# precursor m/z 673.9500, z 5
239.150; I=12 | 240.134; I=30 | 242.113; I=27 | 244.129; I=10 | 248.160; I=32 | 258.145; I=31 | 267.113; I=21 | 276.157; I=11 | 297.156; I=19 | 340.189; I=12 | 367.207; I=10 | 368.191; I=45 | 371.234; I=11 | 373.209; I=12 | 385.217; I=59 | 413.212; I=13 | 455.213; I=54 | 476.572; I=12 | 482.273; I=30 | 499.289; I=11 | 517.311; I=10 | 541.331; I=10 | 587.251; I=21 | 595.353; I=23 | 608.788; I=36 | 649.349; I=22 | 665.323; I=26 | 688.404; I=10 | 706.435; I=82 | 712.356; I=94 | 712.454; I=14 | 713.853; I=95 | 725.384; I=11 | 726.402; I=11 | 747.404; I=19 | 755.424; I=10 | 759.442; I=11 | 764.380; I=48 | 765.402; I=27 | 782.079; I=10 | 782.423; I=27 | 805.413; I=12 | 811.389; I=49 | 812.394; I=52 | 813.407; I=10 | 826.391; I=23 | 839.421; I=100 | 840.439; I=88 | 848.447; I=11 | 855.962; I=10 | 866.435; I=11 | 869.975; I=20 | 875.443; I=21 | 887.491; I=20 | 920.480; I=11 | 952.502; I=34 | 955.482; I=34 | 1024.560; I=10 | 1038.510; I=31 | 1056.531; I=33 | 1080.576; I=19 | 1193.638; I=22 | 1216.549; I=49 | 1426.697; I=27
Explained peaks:
| m/z | ion |
|---|---|
| 239.15 | b(3)-H2O+ |
| 240.13 | b(3)-NH3+ |
| 244.13 | int DK |
| 258.15 | y(2)-H2O+ |
| 276.16 | y(2)+ |
| 297.16 | int AQP |
| 367.21 | b(4)-H2O+ |
| 368.19 | b(4)-NH3+ |
| 385.22 | b(4)+ |
| 413.21 | y(3)+ |
| 455.21 | int PLED |
| 482.27 | b(5)+ |
| 587.25 | int PIC[Carbamidomethyl]TD |
| 595.35 | b(6)+ |
| 608.79 | y(10)++ |
| 665.32 | y(11)++ |
| 712.36 | y(6)+ |
| 713.85 | y(12)++ |
| 764.38 | y(13)++ |
| 805.41 | y(21)+++ |
| 839.42 | b(8)+ |
| 855.96 | b(16)++ |
| 952.50 | b(9)+ |
| 955.48 | y(8)+ |
| 1038.51 | y(9)-H2O+ |
| 1056.53 | y(9)+ |
| 1080.58 | b(11)+ |
| 1193.64 | b(12)+ |
| 1216.55 | y(10)+ |
| 1426.70 | y(12)+ |
What it could be:
1. GKAQPLEDLAGLKELFQTPIC[Carbamidomethyl]TDKPTTHEK [fairly high]
Modifications: carbamidomethylation on C21 | Chemical formula: C148H241N39O48S | Explained intensity: 58% | Taxon: Homo sapiens | Measured neutral mass: 3364.714 Da

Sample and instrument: Sample source (organism): Homo sapiens. Experimental condition: material: cultured cells; fraction: HILIC fraction 14. The sample was digested using trypsin. The method of fragmentation was HCD.